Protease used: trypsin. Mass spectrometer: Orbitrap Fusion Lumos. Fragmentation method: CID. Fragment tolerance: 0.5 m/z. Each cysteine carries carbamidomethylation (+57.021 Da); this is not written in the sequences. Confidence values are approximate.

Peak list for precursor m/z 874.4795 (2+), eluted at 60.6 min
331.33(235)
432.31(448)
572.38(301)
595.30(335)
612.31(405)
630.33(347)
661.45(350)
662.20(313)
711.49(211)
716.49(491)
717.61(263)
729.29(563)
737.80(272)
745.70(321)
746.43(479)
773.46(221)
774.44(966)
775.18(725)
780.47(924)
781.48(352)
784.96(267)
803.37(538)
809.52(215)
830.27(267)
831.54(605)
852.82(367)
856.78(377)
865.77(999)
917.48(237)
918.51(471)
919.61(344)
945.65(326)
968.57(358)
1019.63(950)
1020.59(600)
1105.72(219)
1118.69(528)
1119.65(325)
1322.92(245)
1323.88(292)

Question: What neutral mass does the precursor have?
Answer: That works out to 1746.944 Da: (m/z − 1.00728) × 2.

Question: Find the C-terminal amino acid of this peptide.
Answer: R = arginine.

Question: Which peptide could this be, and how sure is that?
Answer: SIGPAGFVTSGLTQSGLR 90%

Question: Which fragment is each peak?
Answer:
432.31 → y4
612.31 → b7-H2O
630.33 → b7
661.45 → y6
711.49 → b8-H2O
774.44 → y7 or y16^2+
831.54 → y8
865.77 → parent-H2O^2+
917.48 → b10
918.51 → y9
919.61 → y9 M+1
1019.63 → y10
1020.59 → y10 M+1
1118.69 → y11
1119.65 → y11 M+1
1322.92 → y13

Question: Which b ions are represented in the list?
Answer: b7 and b10.

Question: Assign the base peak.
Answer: The m/z 865.77 peak is parent-H2O^2+, meaning the whole peptide after loss of water.

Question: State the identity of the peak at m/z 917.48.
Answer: The peak at m/z 917.48 comes from b10, that is, the first 10 residues (SIGPAGFVTS), charge 1+.